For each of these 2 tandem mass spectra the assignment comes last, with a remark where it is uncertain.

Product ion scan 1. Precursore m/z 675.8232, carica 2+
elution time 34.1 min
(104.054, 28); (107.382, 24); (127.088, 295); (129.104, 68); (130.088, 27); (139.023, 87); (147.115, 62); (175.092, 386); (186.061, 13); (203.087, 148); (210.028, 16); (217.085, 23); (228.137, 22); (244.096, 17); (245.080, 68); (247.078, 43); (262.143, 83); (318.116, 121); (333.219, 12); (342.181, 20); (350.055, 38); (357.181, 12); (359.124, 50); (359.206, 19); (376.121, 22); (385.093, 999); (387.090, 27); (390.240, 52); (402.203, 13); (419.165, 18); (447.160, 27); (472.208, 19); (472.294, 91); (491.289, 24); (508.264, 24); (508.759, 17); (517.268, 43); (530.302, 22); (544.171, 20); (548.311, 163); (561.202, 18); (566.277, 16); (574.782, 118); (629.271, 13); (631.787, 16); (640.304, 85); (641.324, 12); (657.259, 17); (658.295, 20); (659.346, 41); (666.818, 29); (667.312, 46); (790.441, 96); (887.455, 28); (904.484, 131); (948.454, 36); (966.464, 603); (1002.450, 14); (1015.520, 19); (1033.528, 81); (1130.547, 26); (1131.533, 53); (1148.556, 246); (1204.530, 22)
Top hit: AMDENLEGTKDK (99%)
Chemical formula: C54H91N15O23S; Monoisotopic mass: 1349.6133 Da; Precursor mass error: +13.7 ppm; Bond coverage: 10 of 11; Protein: Pyruvate kinase (pyk, A0AB35G0F5); Precursor neutral mass: 1349.632 Da
Peak annotations: 104.05 = imm M, 129.10 = y1-H2O, 130.09 = y1-NH3, 147.12 = y1, 175.09 = a2, 203.09 = b2, 217.09 = internal DE-CO, 228.14 = internal NL, 244.10 = internal EN, 245.08 = internal DE, 247.08 = internal MD, 262.14 = y2, 318.12 = b3, 357.18 = internal ENL, 359.12 = internal DEN, 376.12 = internal MDE, 390.24 = y3, 402.20 = internal GTKD, 419.17 = a4, 447.16 = b4, 472.21 = internal DENL, 491.29 = y4, 508.26 = y9-H2O²⁺, 508.76 = y9-NH3²⁺, 517.27 = y9²⁺, 530.30 = y5-H2O, 548.31 = y5, 561.20 = b5, 574.78 = y10²⁺, 631.79 = y11-NH3²⁺, 640.30 = y11²⁺, 657.26 = b6-NH3, 659.35 = y6-H2O, 666.82 = p-H2O²⁺, 667.31 = p-NH3²⁺, 790.44 = y7, 887.46 = y8-NH3, 904.48 = y8, 1015.52 = y9-H2O, 1033.53 = y9, 1130.55 = y10-H2O, 1131.53 = y10-NH3, 1148.56 = y10, 1204.53 = b11

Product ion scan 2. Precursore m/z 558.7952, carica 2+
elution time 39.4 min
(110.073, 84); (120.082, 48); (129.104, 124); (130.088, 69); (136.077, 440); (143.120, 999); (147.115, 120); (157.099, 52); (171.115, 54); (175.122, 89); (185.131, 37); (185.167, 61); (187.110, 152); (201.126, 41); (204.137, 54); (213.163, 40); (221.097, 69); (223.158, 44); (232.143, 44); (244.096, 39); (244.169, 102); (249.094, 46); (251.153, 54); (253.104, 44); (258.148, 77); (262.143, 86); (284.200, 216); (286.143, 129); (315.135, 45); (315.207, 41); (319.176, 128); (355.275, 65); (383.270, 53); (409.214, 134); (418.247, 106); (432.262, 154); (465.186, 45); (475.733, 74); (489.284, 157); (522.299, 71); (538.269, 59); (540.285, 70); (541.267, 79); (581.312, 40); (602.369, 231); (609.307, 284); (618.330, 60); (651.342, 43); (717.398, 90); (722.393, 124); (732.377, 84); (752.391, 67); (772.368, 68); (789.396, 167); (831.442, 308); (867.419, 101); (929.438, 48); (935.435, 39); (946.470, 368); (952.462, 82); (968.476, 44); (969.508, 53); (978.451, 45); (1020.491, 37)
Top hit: [Carbamidomethyl]-IDNDGILGSR (80%)
Precursor neutral mass: 1115.576 Da
Peak annotations: 143.12 = a1, 171.12 = b1, 175.12 = y1, 258.15 = a2, 284.20 = internal GIL, 286.14 = b2, 319.18 = y3, 432.26 = y4, 602.37 = y6, 717.40 = y7, 831.44 = y8, 929.44 = y9-NH3, 946.47 = y9

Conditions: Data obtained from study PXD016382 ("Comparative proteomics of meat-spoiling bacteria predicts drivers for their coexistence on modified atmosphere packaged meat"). Digestion was done with trypsin. Instrument: Q Exactive HF-X, HCD.